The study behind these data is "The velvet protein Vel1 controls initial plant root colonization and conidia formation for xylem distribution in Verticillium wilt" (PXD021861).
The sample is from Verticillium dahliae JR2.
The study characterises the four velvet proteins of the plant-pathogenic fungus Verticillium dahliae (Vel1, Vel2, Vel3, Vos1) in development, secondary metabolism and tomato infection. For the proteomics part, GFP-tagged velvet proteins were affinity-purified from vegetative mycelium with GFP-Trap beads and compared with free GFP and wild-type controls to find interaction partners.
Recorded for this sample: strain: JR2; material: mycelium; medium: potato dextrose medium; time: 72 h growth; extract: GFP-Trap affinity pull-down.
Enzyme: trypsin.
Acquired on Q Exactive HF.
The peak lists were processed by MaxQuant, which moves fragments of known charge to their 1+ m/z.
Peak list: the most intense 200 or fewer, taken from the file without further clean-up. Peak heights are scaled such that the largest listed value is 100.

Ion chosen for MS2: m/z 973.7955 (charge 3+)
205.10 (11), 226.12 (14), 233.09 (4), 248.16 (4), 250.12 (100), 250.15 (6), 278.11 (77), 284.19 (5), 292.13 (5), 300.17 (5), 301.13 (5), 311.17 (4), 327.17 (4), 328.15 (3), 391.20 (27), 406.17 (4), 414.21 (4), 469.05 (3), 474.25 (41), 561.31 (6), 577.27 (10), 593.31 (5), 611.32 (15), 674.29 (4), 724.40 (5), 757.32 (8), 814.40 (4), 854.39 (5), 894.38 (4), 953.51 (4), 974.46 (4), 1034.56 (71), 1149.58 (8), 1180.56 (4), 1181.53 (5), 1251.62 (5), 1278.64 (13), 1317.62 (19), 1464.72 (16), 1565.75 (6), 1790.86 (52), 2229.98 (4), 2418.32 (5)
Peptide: (cam)-GYLWNYGAFPQTWEDPNVIHPETK
Confidence: likely
Measured neutral mass: 2918.365 Da
Marked peaks:
m/z 248.16: y_2
m/z 474.25: y_4
m/z 611.32: y_5
m/z 724.40: y_6
m/z 1034.56: y_9
m/z 1149.58: y_10
m/z 1278.64: y_11
m/z 1464.72: y_12
m/z 1565.75: y_13
m/z 1790.86: y_15
m/z 278.11: b_2
m/z 391.20: b_3
m/z 577.27: b_4
m/z 854.39: b_6
m/z 593.31: y_5-H2O
m/z 674.29: b_5-NH3
m/z 894.38: b_7-NH3
m/z 250.12: a_2
m/z 226.12: PQ internal
m/z 292.13: YGA internal
m/z 300.17: LW internal
m/z 301.13: WN internal
m/z 311.17: PNV internal
m/z 327.17: PQT internal
m/z 406.17: NYGA internal
m/z 414.21: LWN internal
m/z 561.31: PNVIH internal
m/z 757.32: PQTWED internal